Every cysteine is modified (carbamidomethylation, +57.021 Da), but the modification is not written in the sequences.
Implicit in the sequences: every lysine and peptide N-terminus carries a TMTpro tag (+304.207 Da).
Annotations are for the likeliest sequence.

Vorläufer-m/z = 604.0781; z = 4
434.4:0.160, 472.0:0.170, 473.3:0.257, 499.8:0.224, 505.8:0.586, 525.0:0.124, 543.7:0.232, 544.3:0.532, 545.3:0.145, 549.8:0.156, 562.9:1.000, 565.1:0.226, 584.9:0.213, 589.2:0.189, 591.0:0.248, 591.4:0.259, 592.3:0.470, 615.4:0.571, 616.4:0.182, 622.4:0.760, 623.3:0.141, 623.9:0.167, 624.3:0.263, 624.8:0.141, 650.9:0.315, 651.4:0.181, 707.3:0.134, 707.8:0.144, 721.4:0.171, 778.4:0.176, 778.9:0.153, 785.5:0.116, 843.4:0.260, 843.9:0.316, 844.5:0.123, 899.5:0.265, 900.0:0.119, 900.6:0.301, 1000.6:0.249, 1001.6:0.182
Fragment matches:
b14(3+): 562.9
b3: 622.4
b11(3+): 505.8
y6: 615.4
y5: 544.3
b14(2+): 843.9
b9(2+): 650.9
y10: 899.5
y4: 473.3
y11: 1000.6
y11+i: 1001.6
y6+i: 616.4
y16(2+): 778.4
b4: 721.4
y5+i: 545.3
b3+i: 623.3
b10(2+): 707.3
b15(2+): 900.0
y8: 785.5
Best hit: TTDVHAFSHITGGGLAANLAR
ID confidence: 0.99
Monoisotopic mass: 2412.2834 Da
Mass error: -0.1 ppm
Cleavages seen: 11 of 20
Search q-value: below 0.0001
Source protein: Phosphoribosylformylglycinamidine cyclo-ligase (purM, A0A291QBQ2)
Residues: 245-265
Organism: Streptomyces formicae
Order not fixed by the main ion series: T1-D3, A6-H9, N18-R21

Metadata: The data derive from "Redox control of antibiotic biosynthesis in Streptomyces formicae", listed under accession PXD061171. Organism of origin: Streptomyces formicae. Experimental condition: material: whole-cell biomass; medium: SFM agar; time: 5 days growth. Proteins were proteolysed with trypsin. Run on Orbitrap Eclipse, fragmented with CID. Fragment tolerance: 0.5 m/z.